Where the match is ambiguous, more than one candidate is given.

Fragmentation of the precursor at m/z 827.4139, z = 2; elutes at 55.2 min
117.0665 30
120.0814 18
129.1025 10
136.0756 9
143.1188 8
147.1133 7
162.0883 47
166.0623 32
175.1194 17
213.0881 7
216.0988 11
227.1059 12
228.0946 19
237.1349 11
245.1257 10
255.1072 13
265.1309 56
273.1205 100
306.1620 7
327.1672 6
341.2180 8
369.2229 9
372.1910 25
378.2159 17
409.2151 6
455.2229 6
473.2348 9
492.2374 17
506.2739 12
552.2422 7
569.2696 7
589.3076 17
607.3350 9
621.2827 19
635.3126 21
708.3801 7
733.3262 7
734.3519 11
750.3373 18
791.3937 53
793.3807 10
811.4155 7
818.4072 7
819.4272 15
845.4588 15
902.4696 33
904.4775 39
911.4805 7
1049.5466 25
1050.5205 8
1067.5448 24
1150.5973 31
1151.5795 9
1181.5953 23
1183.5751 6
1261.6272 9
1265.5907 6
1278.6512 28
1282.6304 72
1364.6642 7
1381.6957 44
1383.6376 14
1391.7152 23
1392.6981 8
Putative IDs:
1) (+57.02)-SQVTNYLGIEWMR	0.70
Measured neutral mass: 1652.813 Da
Ions assigned:
* 273.12 = b2+
* 1282.63 = y10+
* 791.39 = y6+
* 1381.70 = y11+
* 904.48 = y7+
* 117.07 = a1+
* 372.19 = b3+
* 1067.54 = y8+
* 1181.60 = y9+
* 621.28 = y4+
* 750.34 = b6+
* 175.12 = y1+
* 492.24 = y3+
* 255.11 = b2-H2O+
* 216.10 = internal TN
* 734.35 = y5+
* 245.13 = a2+
* 136.08 = imm(Y)
* 473.23 = b4+
* 1050.52 = y8-NH3+
* 306.16 = y2+
* 569.27 = b5-H2O+
* 733.33 = b6-NH3+
* 818.41 = precursor-H2O++
* 1364.66 = y11-NH3+
* 1265.59 = y10-NH3+
* 455.22 = b4-H2O+

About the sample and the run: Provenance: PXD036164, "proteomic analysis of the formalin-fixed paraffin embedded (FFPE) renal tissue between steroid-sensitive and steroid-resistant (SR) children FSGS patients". Sample source (organism): Homo sapiens. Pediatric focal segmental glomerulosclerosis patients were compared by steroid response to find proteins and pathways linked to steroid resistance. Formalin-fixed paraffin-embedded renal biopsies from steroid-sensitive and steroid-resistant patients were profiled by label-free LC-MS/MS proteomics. Conditions of this sample: material: kidney biopsy, formalin-fixed paraffin-embedded; clinical group: focal segmental glomerulosclerosis (children). Digestion enzyme: trypsin. Mass spectrometer Q Exactive HF, fragmentation HCD.